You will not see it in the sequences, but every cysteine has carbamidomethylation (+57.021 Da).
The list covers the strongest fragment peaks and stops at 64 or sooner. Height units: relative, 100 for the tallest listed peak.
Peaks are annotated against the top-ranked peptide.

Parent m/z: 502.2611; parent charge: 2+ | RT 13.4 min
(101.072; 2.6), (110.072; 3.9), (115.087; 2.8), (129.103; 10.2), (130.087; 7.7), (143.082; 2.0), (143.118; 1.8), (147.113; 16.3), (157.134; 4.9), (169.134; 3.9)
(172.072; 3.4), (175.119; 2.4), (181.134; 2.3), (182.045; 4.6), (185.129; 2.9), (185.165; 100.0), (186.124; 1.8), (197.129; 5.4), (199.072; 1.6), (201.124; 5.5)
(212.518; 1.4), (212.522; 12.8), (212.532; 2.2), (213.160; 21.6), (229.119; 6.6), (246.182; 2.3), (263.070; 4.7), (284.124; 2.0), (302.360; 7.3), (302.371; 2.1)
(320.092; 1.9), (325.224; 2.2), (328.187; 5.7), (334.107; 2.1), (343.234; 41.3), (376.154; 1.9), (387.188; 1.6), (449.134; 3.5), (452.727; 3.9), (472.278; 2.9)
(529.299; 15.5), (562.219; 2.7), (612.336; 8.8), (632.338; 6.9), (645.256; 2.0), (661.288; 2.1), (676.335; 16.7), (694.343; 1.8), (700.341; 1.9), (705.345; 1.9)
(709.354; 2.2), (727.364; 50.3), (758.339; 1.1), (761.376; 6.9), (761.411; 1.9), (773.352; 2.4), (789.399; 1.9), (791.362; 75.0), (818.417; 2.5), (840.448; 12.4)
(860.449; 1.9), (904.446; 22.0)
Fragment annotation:
185.165	a2
791.362	y7
727.364	y7-64
343.234	y3
904.446	y8
213.160	b2
676.335	y6
147.113	y1
529.299	y5
840.448	y8-64
129.103	y1-18
612.336	y6-64
130.087	y1-17
229.119	internal-LD
328.187	b3
201.124	internal-LD-28
197.129	internal-PV
263.070	internal-DM[+15.9949]
169.134	internal-PV-28
452.727	y8^2+
449.134	internal-DM[+15.9949]GE
472.278	y4
773.352	y7-18
246.182	y2
325.224	y3-18
334.107	internal-M[+15.9949]GE
661.288	b6
284.124	internal-GEP
320.092	internal-DM[+15.9949]G
376.154	internal-LDM[+15.9949]
694.343	b7-64
758.339	b7
Suggested sequence: VLDM[+15.9949]GEPVK
Conf.: very strong
Modified residues: oxidation on M4
Chemical formula: C43H74N10O15S
Precursor mass error: +2.1 ppm
Share of listed intensity explained: 83%
Backbone bonds with an ion: 8 of 8
Residues the ladder does not order: none

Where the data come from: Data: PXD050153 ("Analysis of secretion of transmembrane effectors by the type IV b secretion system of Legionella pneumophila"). The biological material was derived from Legionella pneumophila. The proteins underwent trypsin digestion. MS instrument: Q Exactive | fragmentation: HCD.